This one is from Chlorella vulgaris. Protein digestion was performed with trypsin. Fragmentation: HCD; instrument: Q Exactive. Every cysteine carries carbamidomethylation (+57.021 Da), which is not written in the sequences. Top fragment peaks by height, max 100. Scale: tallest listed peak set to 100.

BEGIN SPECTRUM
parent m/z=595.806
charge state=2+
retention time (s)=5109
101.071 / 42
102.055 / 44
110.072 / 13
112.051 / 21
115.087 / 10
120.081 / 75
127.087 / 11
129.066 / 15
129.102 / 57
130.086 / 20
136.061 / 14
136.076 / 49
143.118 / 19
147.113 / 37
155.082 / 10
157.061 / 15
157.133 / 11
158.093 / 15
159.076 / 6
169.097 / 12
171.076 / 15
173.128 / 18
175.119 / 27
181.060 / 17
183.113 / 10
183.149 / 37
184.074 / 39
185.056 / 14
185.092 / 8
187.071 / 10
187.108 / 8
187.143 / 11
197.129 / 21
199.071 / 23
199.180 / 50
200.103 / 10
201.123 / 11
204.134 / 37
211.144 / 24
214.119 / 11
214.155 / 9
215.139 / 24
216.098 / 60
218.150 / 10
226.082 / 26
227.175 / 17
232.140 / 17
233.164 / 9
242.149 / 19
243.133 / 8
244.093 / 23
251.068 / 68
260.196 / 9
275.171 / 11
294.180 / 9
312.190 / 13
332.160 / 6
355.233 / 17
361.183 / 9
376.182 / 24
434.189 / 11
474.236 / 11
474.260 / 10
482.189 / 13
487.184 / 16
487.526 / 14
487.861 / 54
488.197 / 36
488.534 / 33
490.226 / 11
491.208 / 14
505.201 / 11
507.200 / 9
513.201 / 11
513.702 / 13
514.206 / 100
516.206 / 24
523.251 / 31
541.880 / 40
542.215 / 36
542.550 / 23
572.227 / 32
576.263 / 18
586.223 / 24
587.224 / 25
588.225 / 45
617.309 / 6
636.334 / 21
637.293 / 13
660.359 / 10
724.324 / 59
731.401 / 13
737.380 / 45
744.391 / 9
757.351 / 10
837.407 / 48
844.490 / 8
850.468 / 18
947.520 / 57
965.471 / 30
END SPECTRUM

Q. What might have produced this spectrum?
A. NEPLTLFGDGK
Confidence in the match: 99%
Other candidates: none found

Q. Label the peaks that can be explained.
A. y1 +K at 147.113; y2 +G at 204.134; y4 +GD at 376.182; y5 +F at 523.251; y6 +L at 636.334; y7 +T at 737.380; y8 +L at 850.468; y9 +P at 947.520; y9^2+ at 474.260; b2 +NE at 244.093; y1-H2O at 129.102; y1-NH3 at 130.086; y2-NH3 at 187.108; b2-H2O at 226.082; a2 at 216.098; internal PLT-H2O at 294.180; internal PLT at 312.190; immonium E at 102.055; immonium F at 120.081
Apparently also in the isolation window: LLQISFEEGR, charge 2, m/z 596.33; its peaks: y1 at 175.119; b2 at 227.175; y2 at 232.140; b3 at 355.233; y3 at 361.183; y4 at 490.226; y5 at 637.293; y6 at 724.324; y7 at 837.407; y8 at 965.471